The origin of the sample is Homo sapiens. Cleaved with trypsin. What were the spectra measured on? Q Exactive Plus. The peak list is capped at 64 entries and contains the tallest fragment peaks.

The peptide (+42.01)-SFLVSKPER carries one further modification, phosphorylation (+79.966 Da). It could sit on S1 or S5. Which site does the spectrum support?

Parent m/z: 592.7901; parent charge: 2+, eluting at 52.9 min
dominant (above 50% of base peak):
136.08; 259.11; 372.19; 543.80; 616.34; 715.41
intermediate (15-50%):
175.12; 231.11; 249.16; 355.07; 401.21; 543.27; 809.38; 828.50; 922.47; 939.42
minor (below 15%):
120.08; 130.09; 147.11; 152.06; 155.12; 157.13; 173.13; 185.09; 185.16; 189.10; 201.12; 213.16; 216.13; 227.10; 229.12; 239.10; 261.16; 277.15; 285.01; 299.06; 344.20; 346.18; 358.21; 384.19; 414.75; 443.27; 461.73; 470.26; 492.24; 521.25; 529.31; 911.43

Ion(s) y5 at 616.34, y6 at 715.41 and y7 at 828.50: match for S1, no match for S5. The peptide is (+42.01)-S(+79.97)FLVSKPER; the site is S1.

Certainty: 99%
Identified fragments: 175.12: y1, 401.21: y3, 529.31: y4, 616.34: y5, 715.41: y6, 358.21: y6++, 828.50: y7, 414.75: y7++, 384.19: y3-NH3, 259.11: b2-H3PO4, 372.19: b3-H3PO4, 543.80: precursor-H3PO4++, 185.16: internal LV-CO, 213.16: internal LV, 216.13: internal SK, 227.10: internal PE, 261.16: internal FL, 120.08: imm F